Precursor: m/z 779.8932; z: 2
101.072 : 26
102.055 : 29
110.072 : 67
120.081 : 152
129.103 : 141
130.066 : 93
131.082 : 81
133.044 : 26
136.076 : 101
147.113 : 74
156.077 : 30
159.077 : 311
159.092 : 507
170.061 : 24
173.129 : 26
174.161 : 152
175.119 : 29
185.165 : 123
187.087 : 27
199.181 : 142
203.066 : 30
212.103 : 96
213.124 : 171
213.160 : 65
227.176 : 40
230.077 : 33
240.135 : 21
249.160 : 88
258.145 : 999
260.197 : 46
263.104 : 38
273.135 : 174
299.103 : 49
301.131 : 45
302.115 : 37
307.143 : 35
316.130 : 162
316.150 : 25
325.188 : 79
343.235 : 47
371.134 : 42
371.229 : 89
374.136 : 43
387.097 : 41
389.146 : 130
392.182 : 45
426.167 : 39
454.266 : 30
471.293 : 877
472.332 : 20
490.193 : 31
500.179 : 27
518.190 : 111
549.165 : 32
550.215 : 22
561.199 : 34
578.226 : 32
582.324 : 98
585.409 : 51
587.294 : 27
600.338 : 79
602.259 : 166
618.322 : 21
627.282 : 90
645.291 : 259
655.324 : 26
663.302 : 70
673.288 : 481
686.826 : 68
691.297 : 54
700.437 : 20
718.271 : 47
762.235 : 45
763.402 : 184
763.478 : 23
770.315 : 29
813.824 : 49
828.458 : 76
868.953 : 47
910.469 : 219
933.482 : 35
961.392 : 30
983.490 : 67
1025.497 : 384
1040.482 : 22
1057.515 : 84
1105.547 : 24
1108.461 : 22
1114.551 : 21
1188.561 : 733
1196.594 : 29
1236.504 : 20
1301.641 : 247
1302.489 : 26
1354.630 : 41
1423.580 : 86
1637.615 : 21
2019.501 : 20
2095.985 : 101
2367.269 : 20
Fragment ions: y1 +K (147.113) | y2 +I (260.197) | y4 +PN (471.293) | y5 +E (600.338) | y6 +Y (763.402) | y7 +F (910.469) | y8 +D (1025.497) | y9 +Y (1188.561) | y10 +I (1301.641) | b2 +SA (159.077) | b3 +V (258.145) | b4 +I (371.229) | y1-H2O (129.103) | y4-NH3 (454.266) | y5-H2O (582.324) | b3-H2O (240.135) | a2 (131.082) | a4 (343.235) | internal VI-CO (185.165) | internal PN (212.103) | internal VI (213.160) | internal DF (263.104) | internal PNI (325.188) | internal IYD (392.182) | internal YDF (426.167) | imm E (102.055) | imm F (120.081) | imm Y (136.076)
Best match: SAVIYDFYEPNIK - 99%
Calculated monoisotopic mass: 1557.7715 Da | Precursor error: +0.2 ppm | Cleavages seen: 10 of 12 | Precursor neutral mass: 1557.772 Da | Specificity: one end was not made by the enzyme | Stretches of unproven order: S1-A2, P10-N11

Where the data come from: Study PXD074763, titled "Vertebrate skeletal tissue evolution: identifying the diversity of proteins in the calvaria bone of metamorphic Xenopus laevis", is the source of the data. The origin of the sample is Xenopus laevis. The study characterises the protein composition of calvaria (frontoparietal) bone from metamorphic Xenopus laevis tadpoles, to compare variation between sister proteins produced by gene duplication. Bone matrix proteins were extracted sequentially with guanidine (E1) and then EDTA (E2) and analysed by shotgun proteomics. Conditions of this sample: material: calvaria bone (frontoparietal); time: stage NF60 (metamorphic tadpole). Protease for the digest: trypsin. The instrument was Q Exactive HF-X. Fragment peaks have been charge-reduced to 1+ wherever their charge could be determined.